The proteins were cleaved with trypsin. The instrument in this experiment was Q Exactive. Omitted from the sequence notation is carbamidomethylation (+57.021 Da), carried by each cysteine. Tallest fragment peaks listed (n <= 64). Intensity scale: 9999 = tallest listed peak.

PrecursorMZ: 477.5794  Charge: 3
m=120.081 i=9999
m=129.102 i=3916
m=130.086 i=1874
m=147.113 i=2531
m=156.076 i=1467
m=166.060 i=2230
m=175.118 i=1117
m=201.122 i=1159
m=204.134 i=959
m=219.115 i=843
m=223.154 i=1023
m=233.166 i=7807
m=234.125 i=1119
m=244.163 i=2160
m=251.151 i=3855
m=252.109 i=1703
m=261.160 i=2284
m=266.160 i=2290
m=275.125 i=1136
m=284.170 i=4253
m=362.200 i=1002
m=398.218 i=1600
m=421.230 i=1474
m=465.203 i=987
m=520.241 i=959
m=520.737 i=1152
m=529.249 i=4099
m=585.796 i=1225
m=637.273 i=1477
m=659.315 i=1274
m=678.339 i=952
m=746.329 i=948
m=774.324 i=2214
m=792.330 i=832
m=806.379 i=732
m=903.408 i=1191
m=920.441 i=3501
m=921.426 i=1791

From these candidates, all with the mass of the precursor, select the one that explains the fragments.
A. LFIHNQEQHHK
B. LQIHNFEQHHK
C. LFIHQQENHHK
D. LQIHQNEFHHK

Candidate A: LFIHNQEQHHK.

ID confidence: confident
Identified fragments: imm F = 120.081 | y(1)-H2O = 129.102 | y(1)-NH3 = 130.086 | y(1) = 147.113 | int(IH-CO) = 223.154 | a(2) = 233.166 | int(IH) = 251.151 | int(HN) = 252.109 | b(2) = 261.160 | y(2)-H2O = 266.160 | int(HH) = 275.125 | y(2) = 284.170 | int(FIH) = 398.218 | y(3) = 421.230 | y(8)-H2O(2+) = 520.241 | y(8)-NH3(2+) = 520.737 | y(8)(2+) = 529.249 | y(9)(2+) = 585.796 | y(10)(2+) = 659.315 | y(5) = 678.339 | y(6) = 806.379 | y(7)-NH3 = 903.408 | y(7) = 920.441